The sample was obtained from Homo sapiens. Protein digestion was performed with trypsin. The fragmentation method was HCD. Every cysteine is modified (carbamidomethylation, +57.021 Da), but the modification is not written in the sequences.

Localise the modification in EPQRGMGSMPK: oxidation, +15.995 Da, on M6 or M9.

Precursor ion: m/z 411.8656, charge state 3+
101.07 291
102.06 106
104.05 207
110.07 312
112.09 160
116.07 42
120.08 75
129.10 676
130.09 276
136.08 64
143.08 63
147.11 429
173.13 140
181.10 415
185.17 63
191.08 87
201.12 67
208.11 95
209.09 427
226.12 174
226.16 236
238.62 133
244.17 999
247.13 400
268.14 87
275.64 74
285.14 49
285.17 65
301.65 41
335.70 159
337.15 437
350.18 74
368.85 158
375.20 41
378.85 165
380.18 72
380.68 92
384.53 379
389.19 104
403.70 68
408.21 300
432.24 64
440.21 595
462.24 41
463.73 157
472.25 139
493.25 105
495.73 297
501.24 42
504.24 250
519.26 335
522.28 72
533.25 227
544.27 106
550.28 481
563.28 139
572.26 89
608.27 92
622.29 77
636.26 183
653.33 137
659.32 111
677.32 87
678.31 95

Putting the modification on M6 matches y3 at 375.20, y4 at 462.24 and y5 at 519.26; putting it on M9 does not. M6 bears the modification, and the peptide is EPQRGM[+15.9949]GSMPK.

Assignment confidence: very high, 99%
Assignments: 147.11: y1, 244.17: y2, 375.20: y3, 462.24: y4, 519.26: y5, 440.21: y8 2+, 504.24: y9 2+, 368.85: y10 3+, 129.10: y1-H2O, 130.09: y1-NH3, 226.16: y2-H2O, 659.32: y7-CH4SO, 408.21: y8-CH4SO 2+, 472.25: y9-CH4SO 2+, 495.73: y9-NH3 2+, 209.09: b2-H2O, 337.15: b3-H2O, 493.25: b4-H2O, 247.13: b4-H2O 2+, 550.28: b5-H2O, 275.64: b5-H2O 2+, 102.06: a1, 226.12: int(PQ), 285.17: int(QR), 101.07: imm(Q), 104.05: imm(M), 112.09: imm(R-NH3)